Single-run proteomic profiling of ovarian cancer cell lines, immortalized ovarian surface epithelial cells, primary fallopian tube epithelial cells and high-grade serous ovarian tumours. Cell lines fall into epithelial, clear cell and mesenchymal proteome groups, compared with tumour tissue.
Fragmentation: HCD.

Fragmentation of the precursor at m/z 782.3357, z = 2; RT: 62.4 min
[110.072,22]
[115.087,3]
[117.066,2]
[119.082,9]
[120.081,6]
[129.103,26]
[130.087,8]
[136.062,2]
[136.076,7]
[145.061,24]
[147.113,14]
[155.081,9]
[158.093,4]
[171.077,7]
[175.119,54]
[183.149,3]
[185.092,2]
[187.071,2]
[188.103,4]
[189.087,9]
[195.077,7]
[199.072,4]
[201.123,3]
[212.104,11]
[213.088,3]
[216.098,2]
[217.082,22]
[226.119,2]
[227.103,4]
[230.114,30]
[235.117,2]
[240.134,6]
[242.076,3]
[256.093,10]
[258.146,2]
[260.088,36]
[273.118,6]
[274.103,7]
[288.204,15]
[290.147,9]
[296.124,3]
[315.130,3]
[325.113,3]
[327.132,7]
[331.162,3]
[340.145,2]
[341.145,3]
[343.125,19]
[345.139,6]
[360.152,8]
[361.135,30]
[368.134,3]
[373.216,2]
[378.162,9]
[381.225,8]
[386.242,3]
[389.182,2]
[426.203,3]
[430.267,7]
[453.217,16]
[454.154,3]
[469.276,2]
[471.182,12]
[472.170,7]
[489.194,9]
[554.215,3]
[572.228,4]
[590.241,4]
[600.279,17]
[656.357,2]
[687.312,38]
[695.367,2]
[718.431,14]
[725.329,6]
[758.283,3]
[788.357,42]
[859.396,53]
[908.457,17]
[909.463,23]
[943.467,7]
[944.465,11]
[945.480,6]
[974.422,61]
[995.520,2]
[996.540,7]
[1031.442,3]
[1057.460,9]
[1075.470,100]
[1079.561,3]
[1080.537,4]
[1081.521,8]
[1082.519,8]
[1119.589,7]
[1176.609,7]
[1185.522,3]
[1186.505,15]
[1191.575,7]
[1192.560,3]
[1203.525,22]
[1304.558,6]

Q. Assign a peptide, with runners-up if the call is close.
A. SGDTQTDATSFYDR
Confidence in the match: secure, 99%
Other candidates: nothing close

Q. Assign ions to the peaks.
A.
117.066 a2
120.081 F immonium
136.076 Y immonium
145.061 b2
158.093 y1-17
171.077 int TS-18
175.119 y1
187.071 int DA
189.087 int TS
199.072 int DT-18
212.104 int TQ-18
217.082 int DT
230.114 int TQ
242.076 b3-18
256.093 int GDT-18
260.088 b3
273.118 y2-17
274.103 int GDT
290.147 y2
327.132 int DTQ-18
331.162 int TQT
343.125 b4-18
345.139 int DTQ
361.135 b4
471.182 b5-18
472.170 b5-17
489.194 b5
572.228 b6-18
590.241 b6
600.279 y4
687.312 y5
788.357 y6
859.396 y7
974.422 y8
1057.460 y9-18
1075.470 y9
1185.522 y10-18
1186.505 y10-17
1203.525 y10

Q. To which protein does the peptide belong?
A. Glucosidase 2 subunit beta (PRKCSH, P14314), residues 258 to 271.